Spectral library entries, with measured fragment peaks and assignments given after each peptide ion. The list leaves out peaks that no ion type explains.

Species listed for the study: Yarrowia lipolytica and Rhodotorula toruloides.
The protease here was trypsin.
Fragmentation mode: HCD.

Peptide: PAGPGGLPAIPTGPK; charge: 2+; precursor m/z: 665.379
- 1232.710:5 <y14>
- 1161.654:16 <y13>
- 1104.638:16 <y12>
- 1007.575:10 <y11>
- 950.552:10 <y10>
- 893.545:8 <y9>
- 831.468:7 <b10>
- 780.458:100 <y8>
- 718.400:5 <b9>
- 656.375:6 <p-H2O 2+>
- 581.334:17 <y13 2+>
- 552.823:13 <y12 2+>
- 550.298:27 <b7>
- 522.302:12 <a7>
- 499.285:28 <y5>
- 481.270:4 <y5-H2O>
- 380.194:5 <b5>
- 325.185:5 <internal PGGL>
- 282.180:5 <internal LPA>
- 244.166:3 <y2>
- 226.117:14 <b3>
- 171.112:3 <internal GL>
- 169.096:16 <b2>
- 155.080:3 <internal GP>
- 147.112:2 <y1>
- 141.101:12 <a2>
Estimated confidence: 0.99

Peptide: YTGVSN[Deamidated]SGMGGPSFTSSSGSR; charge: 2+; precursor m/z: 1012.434
- 1603.665:69 <y17>
- 1516.637:47 <y16>
- 1401.603:32 <y15>
- 1314.577:65 <y14>
- 1257.556:23 <y13>
- 1126.509:100 <y12>
- 1069.491:39 <y11>
- 1003.437:22 <p-H2O 2+>
- 880.370:23 <y19 2+>
- 828.382:16 <y8>
- 802.337:39 <y17 2+>
- 793.326:9 <y17-H2O 2+>
- 681.314:38 <y7>
- 580.274:17 <y6>
- 508.242:9 <b5>
- 493.239:12 <y5>
- 406.200:8 <y4>
- 322.139:22 <b3>
- 304.128:27 <b3-H2O>
- 265.118:21 <b2>
- 244.127:9 <internal GVS>
- 237.122:13 <a2>
- 175.117:10 <y1>
- 136.075:8 <immonium Y>
Estimated confidence: 0.99

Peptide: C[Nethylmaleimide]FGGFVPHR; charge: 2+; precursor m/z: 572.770
- 970.420:2 <b8>
- 769.409:36 <y7>
- 736.314:3 <b6>
- 712.387:13 <y6>
- 708.318:1 <a6>
- 655.367:9 <y5>
- 637.242:18 <b5>
- 609.248:21 <a5>
- 563.766:1 <p-H2O 2+>
- 508.298:17 <y4>
- 490.175:30 <b4>
- 433.153:9 <b3>
- 409.230:100 <y3>
- 392.204:3 <y3-NH3>
- 391.220:3 <y3-H2O>
- 385.208:2 <y7 2+>
- 376.132:7 <b2>
- 348.137:10 <a2>
- 312.177:5 <y2>
- 235.118:1 <internal PH>
- 175.118:13 <y1>
- 120.080:3 <immonium F>
Estimated confidence: 0.99

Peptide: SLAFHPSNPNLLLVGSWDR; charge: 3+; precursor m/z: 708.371
- 1404.758:5 <b13>
- 1387.738:1 <b13-NH3>
- 1291.676:18 <b12>
- 1274.642:5 <b12-NH3>
- 1263.686:1 <a12>
- 1178.592:35 <b11>
- 1161.570:2 <b11-NH3>
- 1150.602:2 <a11>
- 1065.509:36 <b10>
- 1058.596:8 <y9>
- 1048.484:2 <b10-NH3>
- 1047.491:2 <b10-H2O>
- 961.991:3 <y17 2+>
- 953.489:1 <y17-NH3 2+>
- 945.513:38 <y8>
- 933.456:1 <b9-H2O>
- 854.414:26 <b8>
- 836.401:4 <b8-H2O>
- 832.430:82 <y7>
- 814.414:1 <y7-H2O>
- 719.346:90 <y6>
- 702.883:7 <b13 2+>
- 702.695:5 <p-NH3 3+>
- 701.335:2 <y6-H2O>
- 694.374:4 <b13-NH3 2+>
- 693.882:2 <b13-H2O 2+>
- 646.342:26 <b12 2+>
- 637.830:7 <b12-NH3 2+>
- 637.337:7 <b12-H2O 2+>
- 635.353:2 <y11 2+>
- 620.277:100 <y5>
- 603.250:2 <y5-NH3>
- 602.264:2 <y5-H2O>
- 589.800:71 <b11 2+>
- 581.288:11 <b11-NH3 2+>
- 580.795:10 <b11-H2O 2+>
- 563.256:17 <y4>
- 556.286:7 <b5>
- 533.258:48 <b10 2+>
- 528.290:3 <a5>
- 524.746:6 <b10-NH3 2+>
- 524.254:5 <b10-H2O 2+>
- 459.201:1 <y3-NH3>
- 438.268:1 <internal PNLL>
- 360.177:2 <y6 2+>
- 325.185:4 <internal PNL>
- 290.146:2 <y2>
- 272.159:3 <b3>
- 227.174:4 <internal LL>
- 213.158:2 <internal LV>
- 212.101:8 <internal NP>
- 201.122:6 <b2>
- 199.179:4 <internal LL-CO>
- 185.163:4 <internal LV-CO>
- 175.118:10 <y1>
- 173.127:11 <a2>
- 159.091:1 <immonium W>
- 120.080:2 <immonium F>
- 110.070:3 <immonium H>
Estimated confidence: 0.99

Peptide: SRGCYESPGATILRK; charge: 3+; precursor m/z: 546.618
- 1008.413:5 <b10>
- 937.381:14 <b9>
- 855.539:33 <y8>
- 783.306:81 <b7>
- 765.295:21 <b7-H2O>
- 758.486:49 <y7>
- 755.317:15 <a7>
- 701.462:12 <y6>
- 696.275:46 <b6>
- 668.310:12 <b13 2+>
- 630.426:30 <y5>
- 567.234:11 <b5>
- 555.241:7 <b11 2+>
- 540.615:23 <p-H2O 3+>
- 529.382:17 <y4>
- 504.715:6 <b10 2+>
- 471.789:16 <y9 2+>
- 469.196:9 <b9 2+>
- 428.273:100 <y8 2+>
- 419.270:11 <y8-H2O 2+>
- 416.300:11 <y3>
- 392.158:11 <b7 2+>
- 383.152:5 <b7-H2O 2+>
- 351.235:7 <y6 2+>
- 315.718:8 <y5 2+>
- 303.213:5 <y2>
- 242.113:67 <internal SPG>
- 227.114:5 <b2-NH3>
- 136.075:6 <immonium Y>
- 129.102:5 <y1-H2O>
Estimated confidence: 0.99